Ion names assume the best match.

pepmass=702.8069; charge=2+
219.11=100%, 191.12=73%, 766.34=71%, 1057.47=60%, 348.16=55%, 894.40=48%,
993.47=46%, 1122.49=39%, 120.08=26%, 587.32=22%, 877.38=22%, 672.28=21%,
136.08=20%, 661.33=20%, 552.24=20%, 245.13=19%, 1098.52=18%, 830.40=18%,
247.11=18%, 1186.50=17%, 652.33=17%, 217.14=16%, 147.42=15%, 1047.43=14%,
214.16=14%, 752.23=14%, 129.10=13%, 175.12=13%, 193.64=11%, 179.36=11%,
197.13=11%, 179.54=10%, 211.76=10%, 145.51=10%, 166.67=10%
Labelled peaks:
mz,ion
219.11,b2
191.12,a2
766.34,y6
1057.47,y8
348.16,b3
894.40,y7
993.47,y8-CH4SO
120.08,immonium F
877.38,y7-NH3
136.08,immonium Y
552.24,y4
830.40,y7-CH4SO
1186.50,y9
175.12,y1
Interpretation: FAEYQDVEM[Oxidation]TR
Conf.: near certain
Modified residues: oxidation on M9
Elemental formula: C60H89N15O22S
Calculated mass: 1403.6027 Da
Error: -2.5 ppm
Explained intensity: 64%
Cleavages seen: 6 of 10
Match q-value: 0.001
Source protein: NEDD8-activating enzyme E1 catalytic subunit (LOC113506420, A0A7E5WX37)
Residues: 440-450
Order not fixed by the main ion series: F1-A2, D6-V7, E8-T10

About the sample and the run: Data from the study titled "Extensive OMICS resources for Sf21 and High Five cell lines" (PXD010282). Organisms in this study: Spodoptera frugiperda and Trichoplusia ni. Sample conditions: strain: High Five; material: cells; extract: tryptic peptides, high pH reversed-phase prefractionated; method: MaxQuant Andromeda peak list, HCD FTMS. Digestion: trypsin. Charge deconvolution was applied to those fragments whose charge was readable.